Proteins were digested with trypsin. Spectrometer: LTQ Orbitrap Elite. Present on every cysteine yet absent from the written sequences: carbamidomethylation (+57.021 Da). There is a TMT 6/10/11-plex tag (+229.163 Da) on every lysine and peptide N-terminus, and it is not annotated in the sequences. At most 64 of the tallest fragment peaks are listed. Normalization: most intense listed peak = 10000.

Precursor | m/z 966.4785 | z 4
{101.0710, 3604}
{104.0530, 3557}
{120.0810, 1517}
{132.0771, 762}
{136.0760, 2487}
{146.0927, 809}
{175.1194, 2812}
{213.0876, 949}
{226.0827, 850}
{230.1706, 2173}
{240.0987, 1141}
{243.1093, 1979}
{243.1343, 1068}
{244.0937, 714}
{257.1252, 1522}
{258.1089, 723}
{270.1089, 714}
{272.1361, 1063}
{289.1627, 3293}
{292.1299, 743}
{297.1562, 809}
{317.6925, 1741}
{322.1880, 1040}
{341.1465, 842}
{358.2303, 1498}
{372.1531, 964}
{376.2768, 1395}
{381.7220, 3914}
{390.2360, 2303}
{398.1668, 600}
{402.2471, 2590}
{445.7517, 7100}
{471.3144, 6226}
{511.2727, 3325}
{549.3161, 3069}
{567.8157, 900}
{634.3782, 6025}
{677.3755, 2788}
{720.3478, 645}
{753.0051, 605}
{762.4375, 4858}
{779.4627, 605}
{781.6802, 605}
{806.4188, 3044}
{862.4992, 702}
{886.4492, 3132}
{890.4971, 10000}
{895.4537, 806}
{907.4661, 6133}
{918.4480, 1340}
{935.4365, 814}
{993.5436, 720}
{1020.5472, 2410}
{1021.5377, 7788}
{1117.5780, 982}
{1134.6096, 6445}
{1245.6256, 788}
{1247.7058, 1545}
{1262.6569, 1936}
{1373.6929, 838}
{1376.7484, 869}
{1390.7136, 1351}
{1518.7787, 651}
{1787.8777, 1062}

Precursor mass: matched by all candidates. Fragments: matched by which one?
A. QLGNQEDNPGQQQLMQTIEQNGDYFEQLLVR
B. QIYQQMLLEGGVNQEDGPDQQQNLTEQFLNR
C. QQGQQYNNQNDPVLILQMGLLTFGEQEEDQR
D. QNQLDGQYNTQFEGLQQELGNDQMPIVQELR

The answer is B. Number of matched b and y ions: 3 for A, 20 for B, 2 for C and 2 for D.

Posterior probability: 99%
Peak identities: 101.0710 -> imm Q, 104.0530 -> imm M, 120.0810 -> imm F, 136.0760 -> imm Y, 175.1194 -> y1+, 213.0876 -> internal PD, 230.1706 -> tag ion, 240.0987 -> internal QE-H2O, 243.1093 -> internal NQ, 243.1343 -> internal LE, 244.0937 -> internal DQ, 257.1252 -> internal QQ, 258.1089 -> internal QE, 270.1089 -> internal DGP, 272.1361 -> y2-NH3+, 289.1627 -> y2+, 292.1299 -> internal YQ, 341.1465 -> internal PDQ, 358.2303 -> b1+, 372.1531 -> internal NQE, 398.1668 -> internal GPDQ, 402.2471 -> y3+, 471.3144 -> b2+, 549.3161 -> y4+, 634.3782 -> b3+, 677.3755 -> y5+, 762.4375 -> b4+, 806.4188 -> y6+, 862.4992 -> a5+, 890.4971 -> b5+, 907.4661 -> y7+, 993.5436 -> a6+, 1020.5472 -> y8+, 1021.5377 -> b6+, 1245.6256 -> y10-NH3+, 1247.7058 -> b8+, 1262.6569 -> y10+, 1373.6929 -> y11-NH3+, 1376.7484 -> b9+, 1390.7136 -> y11+, 1518.7787 -> y12+, 1787.8777 -> y15+